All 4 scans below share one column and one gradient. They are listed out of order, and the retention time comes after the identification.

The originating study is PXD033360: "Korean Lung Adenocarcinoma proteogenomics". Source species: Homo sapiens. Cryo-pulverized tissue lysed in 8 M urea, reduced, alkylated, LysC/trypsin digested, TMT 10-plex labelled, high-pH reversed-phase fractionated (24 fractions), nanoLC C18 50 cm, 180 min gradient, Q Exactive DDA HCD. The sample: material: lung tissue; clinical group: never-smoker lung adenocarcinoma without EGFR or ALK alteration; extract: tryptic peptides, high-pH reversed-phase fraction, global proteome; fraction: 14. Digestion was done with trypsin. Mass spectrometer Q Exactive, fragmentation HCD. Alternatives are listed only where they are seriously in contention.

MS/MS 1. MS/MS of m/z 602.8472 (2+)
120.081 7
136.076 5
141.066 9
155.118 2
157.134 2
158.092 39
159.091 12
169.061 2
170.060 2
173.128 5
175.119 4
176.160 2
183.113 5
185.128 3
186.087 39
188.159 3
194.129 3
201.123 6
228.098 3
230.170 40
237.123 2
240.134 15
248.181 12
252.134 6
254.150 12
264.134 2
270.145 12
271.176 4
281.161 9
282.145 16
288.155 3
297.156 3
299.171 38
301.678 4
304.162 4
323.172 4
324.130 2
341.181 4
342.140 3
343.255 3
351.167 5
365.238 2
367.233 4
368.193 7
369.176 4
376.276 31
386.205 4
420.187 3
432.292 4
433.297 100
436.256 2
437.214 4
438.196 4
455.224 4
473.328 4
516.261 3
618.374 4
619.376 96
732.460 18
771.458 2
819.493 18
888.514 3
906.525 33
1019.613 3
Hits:
1. NALSSLWGK(tmt) (confidence 99%)
Matched peaks: {"157.134": "internal-AL-CO", "158.092": "a2", "159.091": "imm. W", "169.061": "b2-NH3", "173.128": "internal-LS-CO", "183.113": "internal-LS-H2O", "185.128": "internal-AL", "186.087": "b2", "201.123": "internal-LS", "230.170": "cleaved tag", "270.145": "internal-LSS-H2O", "271.176": "a3", "281.161": "b3-H2O", "282.145": "b3-NH3", "288.155": "internal-LSS", "299.171": "b3", "368.193": "b4-H2O", "369.176": "b4-NH3", "376.276": "y1", "386.205": "b4", "433.297": "y2", "455.224": "b5-H2O", "619.376": "y3", "732.460": "y4", "819.493": "y5", "888.514": "y6-H2O", "906.525": "y6", "1019.613": "y7"}
RT (min): 154.5

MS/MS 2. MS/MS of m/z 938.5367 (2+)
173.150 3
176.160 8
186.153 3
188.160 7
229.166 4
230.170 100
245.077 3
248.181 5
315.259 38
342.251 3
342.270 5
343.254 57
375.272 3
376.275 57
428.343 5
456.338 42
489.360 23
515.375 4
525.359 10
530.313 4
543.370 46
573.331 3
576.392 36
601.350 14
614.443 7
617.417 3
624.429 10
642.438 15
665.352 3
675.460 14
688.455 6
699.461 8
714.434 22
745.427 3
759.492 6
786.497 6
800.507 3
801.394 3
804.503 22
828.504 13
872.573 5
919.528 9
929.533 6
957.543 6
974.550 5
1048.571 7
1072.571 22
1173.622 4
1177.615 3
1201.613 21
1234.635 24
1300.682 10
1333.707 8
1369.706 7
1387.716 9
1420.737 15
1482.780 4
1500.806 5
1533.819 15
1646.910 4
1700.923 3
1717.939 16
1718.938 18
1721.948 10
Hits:
1. (tmt)-ILSVGEEDEVSIK(tmt) (confidence 99%)
Matched peaks: {"230.170": "cleaved tag", "245.077": "internal-ED", "315.259": "a1", "343.254": "b1", "376.275": "y1", "428.343": "a2", "456.338": "b2", "489.360": "y2", "515.375": "a3", "525.359": "b3-H2O", "543.370": "b3", "576.392": "y3", "614.443": "a4", "624.429": "b4-H2O", "642.438": "b4", "675.460": "y4", "699.461": "b5", "786.497": "y5-H2O", "800.507": "a6", "804.503": "y5", "828.504": "b6", "919.528": "y6", "929.533": "precursor-H2O^2", "957.543": "b7", "1048.571": "y7", "1072.571": "b8", "1173.622": "a9", "1177.615": "y8", "1201.613": "b9", "1234.635": "y9", "1300.682": "b10", "1333.707": "y10", "1369.706": "b11-H2O", "1387.716": "b11", "1420.737": "y11", "1482.780": "b12-H2O", "1500.806": "b12", "1533.819": "y12"}
RT (min): 157.3

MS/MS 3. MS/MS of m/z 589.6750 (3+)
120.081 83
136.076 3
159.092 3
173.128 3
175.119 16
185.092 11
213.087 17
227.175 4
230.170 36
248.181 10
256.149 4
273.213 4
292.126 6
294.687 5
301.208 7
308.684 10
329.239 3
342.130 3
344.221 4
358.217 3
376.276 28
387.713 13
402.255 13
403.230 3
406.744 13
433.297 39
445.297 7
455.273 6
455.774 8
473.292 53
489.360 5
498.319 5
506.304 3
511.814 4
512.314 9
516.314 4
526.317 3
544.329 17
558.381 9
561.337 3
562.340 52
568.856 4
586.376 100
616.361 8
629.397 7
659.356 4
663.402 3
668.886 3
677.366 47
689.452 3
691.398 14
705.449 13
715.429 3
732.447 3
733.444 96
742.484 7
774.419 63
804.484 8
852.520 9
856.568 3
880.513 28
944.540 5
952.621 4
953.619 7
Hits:
1. (tmt)-ATAIFFLPDEGK(tmt) (confidence 99%)
Matched peaks: {"120.081": "imm. F", "185.092": "internal-PD-CO", "213.087": "internal-PD", "230.170": "cleaved tag", "273.213": "a1", "301.208": "b1", "342.130": "internal-PDE", "376.276": "y1", "387.713": "y5^2", "402.255": "b2", "433.297": "y2", "445.297": "a3", "473.292": "b3", "544.329": "y3-H2O", "558.381": "a4", "562.340": "y3", "586.376": "b4", "659.356": "y4-H2O", "677.366": "y4", "705.449": "a5", "715.429": "b5-H2O", "733.444": "b5", "774.419": "y5", "852.520": "a6", "880.513": "b6"}
RT (min): 168.9

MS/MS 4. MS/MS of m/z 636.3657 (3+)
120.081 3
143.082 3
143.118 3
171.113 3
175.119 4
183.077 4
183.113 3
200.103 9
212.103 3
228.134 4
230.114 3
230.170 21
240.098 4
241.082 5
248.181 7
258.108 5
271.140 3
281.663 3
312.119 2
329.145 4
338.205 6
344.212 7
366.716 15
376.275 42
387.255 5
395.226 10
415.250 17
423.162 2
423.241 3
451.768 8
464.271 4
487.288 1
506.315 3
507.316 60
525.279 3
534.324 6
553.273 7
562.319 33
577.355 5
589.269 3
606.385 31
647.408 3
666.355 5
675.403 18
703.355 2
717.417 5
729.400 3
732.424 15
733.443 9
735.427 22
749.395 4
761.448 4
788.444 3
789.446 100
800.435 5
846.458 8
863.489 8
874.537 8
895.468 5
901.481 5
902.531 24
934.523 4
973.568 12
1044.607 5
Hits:
1. (tmt)-NAFIGGLAAQEVMK(tmt) (confidence 99%)
Matched peaks: {"120.081": "imm. F", "143.082": "internal-AA", "143.118": "internal-IG-CO", "171.113": "internal-IG", "200.103": "internal-AQ", "228.134": "internal-IGG", "230.114": "internal-QE-CO", "230.170": "cleaved tag", "240.098": "internal-QE-H2O", "258.108": "internal-QE", "271.140": "internal-AAQ", "329.145": "internal-AQE", "344.212": "b1", "376.275": "y1", "387.255": "a2", "415.250": "b2", "423.241": "y5-H2O^2", "507.316": "y2", "534.324": "a3", "562.319": "b3", "606.385": "y3", "647.408": "a4", "675.403": "b4", "717.417": "y4-H2O", "732.424": "b5", "735.427": "y4", "761.448": "a6", "789.446": "b6", "846.458": "y5-NH3", "863.489": "y5", "874.537": "a7", "902.531": "b7", "934.523": "y6", "973.568": "b8", "1044.607": "b9"}
RT (min): 160.8